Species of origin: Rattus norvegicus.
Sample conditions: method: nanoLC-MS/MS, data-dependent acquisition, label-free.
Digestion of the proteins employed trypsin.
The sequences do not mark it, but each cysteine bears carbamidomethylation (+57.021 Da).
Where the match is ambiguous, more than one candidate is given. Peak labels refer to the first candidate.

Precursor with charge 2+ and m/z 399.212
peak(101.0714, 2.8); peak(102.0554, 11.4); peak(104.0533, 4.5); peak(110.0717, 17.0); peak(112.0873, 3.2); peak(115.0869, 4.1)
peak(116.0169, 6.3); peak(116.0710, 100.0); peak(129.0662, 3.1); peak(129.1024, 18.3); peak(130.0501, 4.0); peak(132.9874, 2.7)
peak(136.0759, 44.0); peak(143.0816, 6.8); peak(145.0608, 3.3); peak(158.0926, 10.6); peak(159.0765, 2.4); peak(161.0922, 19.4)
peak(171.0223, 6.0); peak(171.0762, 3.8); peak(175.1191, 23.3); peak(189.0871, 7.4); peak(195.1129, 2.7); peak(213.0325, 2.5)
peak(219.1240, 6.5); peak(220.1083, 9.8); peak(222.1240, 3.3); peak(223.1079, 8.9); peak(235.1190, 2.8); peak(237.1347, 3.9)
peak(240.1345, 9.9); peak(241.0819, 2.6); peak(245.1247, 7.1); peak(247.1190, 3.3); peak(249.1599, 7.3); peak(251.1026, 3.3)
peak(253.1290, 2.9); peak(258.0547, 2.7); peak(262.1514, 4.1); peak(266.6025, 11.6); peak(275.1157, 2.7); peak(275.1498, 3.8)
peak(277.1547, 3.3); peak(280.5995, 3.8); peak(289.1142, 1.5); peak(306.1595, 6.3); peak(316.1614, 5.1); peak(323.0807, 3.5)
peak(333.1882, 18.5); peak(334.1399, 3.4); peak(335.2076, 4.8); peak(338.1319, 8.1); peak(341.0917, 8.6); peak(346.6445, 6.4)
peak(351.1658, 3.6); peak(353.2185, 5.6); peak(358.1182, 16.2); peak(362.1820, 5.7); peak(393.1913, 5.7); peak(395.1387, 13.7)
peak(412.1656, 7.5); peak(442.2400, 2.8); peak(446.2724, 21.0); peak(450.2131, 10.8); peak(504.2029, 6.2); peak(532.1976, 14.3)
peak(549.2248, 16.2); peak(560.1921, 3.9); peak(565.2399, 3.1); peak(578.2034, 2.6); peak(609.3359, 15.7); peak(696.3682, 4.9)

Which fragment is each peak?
{"112.09": "Imm-R-NH3", "136.08": "Imm-Y", "158.09": "y1-NH3", "161.09": "a2", "171.08": "b2-H2O", "175.12": "y1", "189.09": "b2", "245.12": "y2-NH3", "262.15": "y2", "316.16": "y3-NH3", "333.19": "y3", "334.14": "b3-H2O", "446.27": "y4", "609.34": "y5", "696.37": "y6"}

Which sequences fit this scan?
- TSYIASR (99%)

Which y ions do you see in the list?
y1, y2, y3, y4, y5 and y6.

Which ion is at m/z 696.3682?
The ion at m/z 696.3682 is y6, corresponding to the last 6 residues (SYIASR), charge 1+.

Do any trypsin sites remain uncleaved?
No missed sites.